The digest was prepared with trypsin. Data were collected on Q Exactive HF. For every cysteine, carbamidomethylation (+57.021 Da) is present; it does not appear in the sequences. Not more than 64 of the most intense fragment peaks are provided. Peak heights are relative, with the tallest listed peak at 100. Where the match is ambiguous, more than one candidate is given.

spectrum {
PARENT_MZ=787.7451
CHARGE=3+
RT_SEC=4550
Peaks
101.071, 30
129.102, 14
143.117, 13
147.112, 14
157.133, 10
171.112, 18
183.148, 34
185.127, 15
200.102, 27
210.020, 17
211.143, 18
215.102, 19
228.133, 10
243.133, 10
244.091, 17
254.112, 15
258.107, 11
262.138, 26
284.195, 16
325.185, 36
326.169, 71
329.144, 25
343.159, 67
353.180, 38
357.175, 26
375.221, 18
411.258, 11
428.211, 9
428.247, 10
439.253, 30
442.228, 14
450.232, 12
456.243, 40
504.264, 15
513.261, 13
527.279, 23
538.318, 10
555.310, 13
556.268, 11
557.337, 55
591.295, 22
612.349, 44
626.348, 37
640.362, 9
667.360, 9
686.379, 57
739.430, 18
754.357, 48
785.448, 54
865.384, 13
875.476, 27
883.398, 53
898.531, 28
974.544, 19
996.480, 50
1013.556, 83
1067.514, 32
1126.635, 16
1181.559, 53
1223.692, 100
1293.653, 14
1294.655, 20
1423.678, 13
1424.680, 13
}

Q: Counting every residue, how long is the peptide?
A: 21 residues in total.

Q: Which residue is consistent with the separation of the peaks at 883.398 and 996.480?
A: The gap amounts to 113.082; the matching residue is leucine or isoleucine (L/I) at residue mass 113.084.

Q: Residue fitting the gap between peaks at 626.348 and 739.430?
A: Between the peaks lies a gap of 113.082, matching leucine or isoleucine (L/I), for which the residue mass is 113.084.

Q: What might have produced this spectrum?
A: VDQIVAIAQELNALEYSEIDK (high, 99%)

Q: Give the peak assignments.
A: 343.159 -> b3 | 883.398 -> y7 | 1181.559 -> y10 | 996.480 -> y8 | 754.357 -> y6 | 456.243 -> b4 | 626.348 -> b6 | 1067.514 -> y9 | 101.071 -> Q immonium | 262.138 -> y2 | 357.175 -> internal DQI | 329.144 -> internal AQE | 591.295 -> y5 | 1294.655 -> y11 | 215.102 -> b2 | 739.430 -> b7 | 375.221 -> y3 | 284.195 -> internal IVA | 504.264 -> y4 | 147.112 -> y1 | 442.228 -> internal IAQE | 129.102 -> y1-H2O | 555.310 -> b5 | 1424.680 -> y12 13C | 865.384 -> y7-H2O | 1423.678 -> y12 | 428.247 -> a4 | 428.211 -> internal ELNA